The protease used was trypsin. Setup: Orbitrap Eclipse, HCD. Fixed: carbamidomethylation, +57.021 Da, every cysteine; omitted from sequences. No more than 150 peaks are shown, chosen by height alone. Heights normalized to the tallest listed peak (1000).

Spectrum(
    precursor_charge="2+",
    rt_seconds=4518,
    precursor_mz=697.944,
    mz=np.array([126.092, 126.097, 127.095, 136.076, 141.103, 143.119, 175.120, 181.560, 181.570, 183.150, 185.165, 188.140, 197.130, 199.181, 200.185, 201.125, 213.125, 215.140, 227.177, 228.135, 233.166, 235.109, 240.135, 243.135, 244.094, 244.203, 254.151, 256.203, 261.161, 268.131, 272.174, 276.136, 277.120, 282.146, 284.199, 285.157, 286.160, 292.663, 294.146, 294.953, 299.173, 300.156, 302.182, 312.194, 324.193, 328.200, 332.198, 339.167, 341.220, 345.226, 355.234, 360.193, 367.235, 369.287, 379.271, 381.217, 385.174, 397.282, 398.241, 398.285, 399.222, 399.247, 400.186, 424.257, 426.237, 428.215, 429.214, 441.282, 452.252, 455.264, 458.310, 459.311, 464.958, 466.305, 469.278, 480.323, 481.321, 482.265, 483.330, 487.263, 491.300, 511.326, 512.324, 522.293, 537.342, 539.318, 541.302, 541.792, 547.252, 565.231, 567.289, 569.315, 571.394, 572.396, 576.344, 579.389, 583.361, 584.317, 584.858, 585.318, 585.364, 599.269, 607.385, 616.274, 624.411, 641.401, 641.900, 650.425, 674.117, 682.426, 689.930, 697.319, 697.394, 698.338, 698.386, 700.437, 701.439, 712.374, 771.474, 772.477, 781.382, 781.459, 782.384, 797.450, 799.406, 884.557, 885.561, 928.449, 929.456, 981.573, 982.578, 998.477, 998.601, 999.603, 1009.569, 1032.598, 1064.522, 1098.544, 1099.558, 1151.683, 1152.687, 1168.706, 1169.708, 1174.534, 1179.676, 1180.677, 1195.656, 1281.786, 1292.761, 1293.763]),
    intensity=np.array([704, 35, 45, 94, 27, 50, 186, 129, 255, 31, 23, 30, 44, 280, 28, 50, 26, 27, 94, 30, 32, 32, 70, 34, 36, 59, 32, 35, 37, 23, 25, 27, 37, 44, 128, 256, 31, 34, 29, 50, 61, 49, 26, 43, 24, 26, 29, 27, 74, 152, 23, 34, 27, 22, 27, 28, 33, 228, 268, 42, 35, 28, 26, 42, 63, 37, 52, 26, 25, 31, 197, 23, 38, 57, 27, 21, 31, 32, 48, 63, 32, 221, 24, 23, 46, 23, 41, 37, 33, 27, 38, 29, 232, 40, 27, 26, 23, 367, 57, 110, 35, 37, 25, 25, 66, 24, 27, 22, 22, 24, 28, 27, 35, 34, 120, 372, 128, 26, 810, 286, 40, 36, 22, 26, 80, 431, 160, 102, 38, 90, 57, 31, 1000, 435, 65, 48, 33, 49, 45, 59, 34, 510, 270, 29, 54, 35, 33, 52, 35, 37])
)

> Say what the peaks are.
998.601,y8
771.474,y6
126.092,imm(K(ac)-NH3)
1168.706,y9
999.603,y8 isotope
884.557,y7
700.437,y5
772.477,y6 isotope
199.181,a2
1169.708,y9 isotope
398.241,int. LK(ac)N
285.157,int. K(ac)N
571.394,y4
397.282,b3
511.326,b4
458.310,y3
175.120,y1
885.561,y7 isotope
345.226,y2
701.439,y5 isotope
284.199,int. LK(ac)
227.177,b2
981.573,y8-NH3
624.411,b5
299.173,int. NLA
1151.683,y9-NH3
982.578,y8-NH3 isotope
584.858,y9 2+
1281.786,y10
143.119,imm(K(ac))
483.330,a4
127.095,imm(K(ac)-NH3) isotope
398.285,b3 isotope
572.396,y4 isotope
428.215,int. NLAE
256.203,int. LK(ac)-CO
585.364,y9 2+ isotope
1152.687,y9-NH3 isotope
243.135,int. EI
286.160,int. K(ac)N isotope
228.135,int. NL
399.247,int. LK(ac)N isotope
200.185,a2 isotope
641.900,y10 2+ isotope
576.344,y9-NH3 2+
215.140,int. EI-CO
379.271,b3-H2O
469.278,int. K(ac)NLA
328.200,y2-NH3
441.282,y3-NH3
607.385,b5-NH3
682.426,y5-H2O
641.401,y10 2+
459.311,y3 isotope
369.287,a3

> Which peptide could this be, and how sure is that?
{"ILK(ac)NLAEIIK(ac)R": 0.90}

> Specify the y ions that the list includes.
y1, y2, y3, y4, y5, y6, y7, y8, y9 and y10.

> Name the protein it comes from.
Protein MON2 (MON2, P48563), residues 1345 to 1355.